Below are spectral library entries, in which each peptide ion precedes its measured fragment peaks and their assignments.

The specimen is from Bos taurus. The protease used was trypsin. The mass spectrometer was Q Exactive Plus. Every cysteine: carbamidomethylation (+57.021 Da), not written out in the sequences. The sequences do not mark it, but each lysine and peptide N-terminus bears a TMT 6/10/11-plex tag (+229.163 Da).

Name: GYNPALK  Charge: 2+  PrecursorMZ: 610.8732
110.071	12	?
136.076	6	immonium Y
149.045	11	?
167.055	25	?
175.119	10	?
188.159	7	?
221.084	16	?
230.170	62	whole tag
239.095	51	?
248.180	10	?
259.197	5	a1
268.977	6	?
281.050	6	?
285.009	69	?
286.009	8	?
287.191	16	b1
299.061	46	?
303.020	8	?
344.976	11	?
355.069	100	?
373.080	8	?
376.275	34	y1
400.984	5	?
415.035	10	?
418.994	22	?
422.259	16	a2
450.255	15	b2
489.360	17	y2
536.302	11	a3
564.298	29	b3
602.363	7	precursor-NH3(2+)
657.449	29	y4
704.388	7	a5
732.385	14	b5
771.500	6	?
845.472	6	b6
991.576	5	?
1062.605	7	?
1063.611	20	?
1066.622	14	?
Confidence: almost certain